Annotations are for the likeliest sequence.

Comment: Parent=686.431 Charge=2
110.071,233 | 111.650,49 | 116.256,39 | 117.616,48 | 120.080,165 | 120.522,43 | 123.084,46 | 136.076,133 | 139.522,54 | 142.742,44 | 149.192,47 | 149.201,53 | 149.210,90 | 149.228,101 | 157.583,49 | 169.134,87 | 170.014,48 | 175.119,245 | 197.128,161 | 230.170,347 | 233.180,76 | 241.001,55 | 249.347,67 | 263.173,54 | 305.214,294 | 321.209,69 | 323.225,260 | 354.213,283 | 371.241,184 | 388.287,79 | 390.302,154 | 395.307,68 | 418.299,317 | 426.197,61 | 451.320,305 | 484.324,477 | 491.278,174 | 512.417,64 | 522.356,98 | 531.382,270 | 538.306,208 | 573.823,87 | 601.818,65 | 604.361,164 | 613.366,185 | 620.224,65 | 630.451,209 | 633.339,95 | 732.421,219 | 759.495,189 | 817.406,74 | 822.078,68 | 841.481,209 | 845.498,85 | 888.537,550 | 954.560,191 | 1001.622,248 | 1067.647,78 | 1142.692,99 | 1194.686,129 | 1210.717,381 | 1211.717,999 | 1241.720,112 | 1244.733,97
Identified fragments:
  175.12 y(1)+
  305.21 intact tag
  354.21 y(3)-NH3+
  371.24 y(3)+
  390.30 a(1)+
  418.30 b(1)+
  484.32 y(4)+
  531.38 b(2)+
  613.37 y(5)+
  630.45 b(3)+
  759.50 b(4)+
  841.48 y(7)+
  888.54 b(5)+
  954.56 y(8)+
  1001.62 b(6)+
Top candidate: [TMTpro]-LIVEELPVR
P(correct): 0.99
Alternatives: nothing close
Modified residues: a TMTpro tag on the N-terminus
Theoretical neutral mass: 1370.8458 Da
Backbone bonds with an ion: 7 of 8
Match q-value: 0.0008
From protein: Titin (Ttn, A2ASS6)
Location: 12994-13002

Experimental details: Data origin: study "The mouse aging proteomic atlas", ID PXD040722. Organism(s): Mus musculus. Recorded for this sample: strain: C57BL/6J; genotype: wild type; mixed in run: ages 6, 15, 24 and 30 months. The digesting enzyme was trypsin. The mass spectrometer used for acquisition was Orbitrap Fusion Lumos.